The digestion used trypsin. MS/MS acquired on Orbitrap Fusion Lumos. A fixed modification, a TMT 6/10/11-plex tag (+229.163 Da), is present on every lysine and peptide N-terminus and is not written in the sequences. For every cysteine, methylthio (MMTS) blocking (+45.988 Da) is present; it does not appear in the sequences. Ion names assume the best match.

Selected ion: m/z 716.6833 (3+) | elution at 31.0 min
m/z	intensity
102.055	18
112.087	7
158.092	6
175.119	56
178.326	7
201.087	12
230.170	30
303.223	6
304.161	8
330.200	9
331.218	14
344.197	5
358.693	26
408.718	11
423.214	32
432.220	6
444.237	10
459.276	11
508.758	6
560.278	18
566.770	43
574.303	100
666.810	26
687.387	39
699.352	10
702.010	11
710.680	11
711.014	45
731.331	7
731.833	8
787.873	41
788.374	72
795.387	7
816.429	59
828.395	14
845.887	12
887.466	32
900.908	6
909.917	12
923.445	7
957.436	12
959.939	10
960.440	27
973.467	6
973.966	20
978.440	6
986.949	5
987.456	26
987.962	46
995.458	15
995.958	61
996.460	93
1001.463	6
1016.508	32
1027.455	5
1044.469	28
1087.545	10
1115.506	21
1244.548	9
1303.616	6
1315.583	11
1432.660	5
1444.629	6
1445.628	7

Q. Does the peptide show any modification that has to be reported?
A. None to report.

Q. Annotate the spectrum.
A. 175.119 = y1 +R | 304.161 = y2 +E | 432.220 = y3 +Q | 560.278 = y4 +Q | 358.693 = y5 2+ +R | 423.214 = y6 2+ +E | 566.770 = y9 2+ +ASE | 666.810 = y11 2+ +AE | 731.331 = y12 2+ +E | 787.873 = y13 2+ +I | 331.218 = b1 +T | 459.276 = b2 +Q | 574.303 = b3 +D | 687.387 = b4 +I | 816.429 = b5 +E | 887.466 = b6 +A | 1016.508 = b7 +E | 1087.545 = b8 +A | 1303.616 = b10 +SE | 1432.660 = b11 +E | 987.456 = b15 2+ | 158.092 = y1-NH3 | 699.352 = y5-NH3 | 828.395 = y6-NH3 | 957.436 = y7-NH3 | 1044.469 = y8-NH3 | 1115.506 = y9-NH3 | 1244.548 = y10-NH3 | 1315.583 = y11-NH3 | 1444.629 = y12-NH3 | 900.908 = y15-NH3 2+ | 303.223 = a1 | 710.680 = precursor-H2O 3+ | 711.014 = precursor-NH3 3+ | 201.087 = internal-EA | 102.055 = immonium E | 112.087 = immonium R-NH3 | 230.170 = intact tag | 731.833 = y12 2+ isotope | 788.374 = y13 2+ isotope | 987.962 = b15 2+ isotope | 1445.628 = y12-NH3 isotope

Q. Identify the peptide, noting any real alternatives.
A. TQDIEAEASEERQQER, near certain, 99%

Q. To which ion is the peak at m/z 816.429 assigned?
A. The ion b5 gives the peak at m/z 816.429; it corresponds to the first 5 residues (TQDIE), charge 1+.